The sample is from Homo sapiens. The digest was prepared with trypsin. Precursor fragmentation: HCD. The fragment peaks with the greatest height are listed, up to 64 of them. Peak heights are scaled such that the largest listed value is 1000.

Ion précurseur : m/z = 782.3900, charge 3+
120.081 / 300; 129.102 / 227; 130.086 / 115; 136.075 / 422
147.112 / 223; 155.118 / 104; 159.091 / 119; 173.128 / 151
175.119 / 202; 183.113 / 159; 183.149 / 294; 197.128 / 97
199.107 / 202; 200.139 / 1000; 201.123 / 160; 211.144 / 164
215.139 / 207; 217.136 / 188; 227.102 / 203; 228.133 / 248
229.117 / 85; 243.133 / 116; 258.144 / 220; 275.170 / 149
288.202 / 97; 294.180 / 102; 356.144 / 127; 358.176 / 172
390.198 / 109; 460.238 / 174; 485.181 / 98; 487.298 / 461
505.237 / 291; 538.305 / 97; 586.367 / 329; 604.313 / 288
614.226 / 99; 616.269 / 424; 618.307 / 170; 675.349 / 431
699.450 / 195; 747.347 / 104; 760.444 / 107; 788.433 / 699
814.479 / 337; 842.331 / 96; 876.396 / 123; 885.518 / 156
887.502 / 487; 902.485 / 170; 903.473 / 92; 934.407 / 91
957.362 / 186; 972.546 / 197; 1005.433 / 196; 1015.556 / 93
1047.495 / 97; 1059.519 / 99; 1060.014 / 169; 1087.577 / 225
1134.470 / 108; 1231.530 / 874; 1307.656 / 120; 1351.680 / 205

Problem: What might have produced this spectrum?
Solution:
1. NIPPYFVALVPQ(deam)EEELDDQK - 99%

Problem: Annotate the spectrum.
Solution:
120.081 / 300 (F immonium); 129.102 / 227 (y1-H2O); 130.086 / 115 (y1-NH3); 136.075 / 422 (Y immonium)
147.112 / 223 (y1); 155.118 / 104 (?); 159.091 / 119 (?); 173.128 / 151 (?)
175.119 / 202 (?); 183.113 / 159 (?); 183.149 / 294 (?); 197.128 / 97 (?)
199.107 / 202 (?); 200.139 / 1000 (a2); 201.123 / 160 (?); 211.144 / 164 (?)
215.139 / 207 (?); 217.136 / 188 (?); 227.102 / 203 (?); 228.133 / 248 (b2)
229.117 / 85 (?); 243.133 / 116 (?); 258.144 / 220 (y2-NH3); 275.170 / 149 (y2)
288.202 / 97 (?); 294.180 / 102 (?); 356.144 / 127 (internal PQ(deam)E); 358.176 / 172 (internal PPY)
390.198 / 109 (y3); 460.238 / 174 (?); 485.181 / 98 (?); 487.298 / 461 (?)
505.237 / 291 (?); 538.305 / 97 (?); 586.367 / 329 (?); 604.313 / 288 (internal PPYFV)
614.226 / 99 (internal PQ(deam)EEE); 616.269 / 424 (y10++); 618.307 / 170 (y5); 675.349 / 431 (internal PPYFVA)
699.450 / 195 (?); 747.347 / 104 (y6); 760.444 / 107 (?); 788.433 / 699 (?)
814.479 / 337 (?); 842.331 / 96 (?); 876.396 / 123 (y7); 885.518 / 156 (?)
887.502 / 487 (?); 902.485 / 170 (?); 903.473 / 92 (?); 934.407 / 91 (?)
957.362 / 186 (?); 972.546 / 197 (?); 1005.433 / 196 (y8); 1015.556 / 93 (b9)
1047.495 / 97 (?); 1059.519 / 99 (y18++); 1060.014 / 169 (y18++ iso1); 1087.577 / 225 (?)
1134.470 / 108 (y9); 1231.530 / 874 (y10); 1307.656 / 120 (?); 1351.680 / 205 (?)
Looks chimeric with: MLPTIIADNAGYDSADLVAQLR (3+, m/z 783.07): 175.12 [y1]; 288.20 [y2]; 487.30 [y4]; 586.37 [y5]; 699.45 [y6]; 814.48 [y7]; 885.52 [y8]; 972.55 [y9]; 1087.58 [y10]; 1307.66 [y12]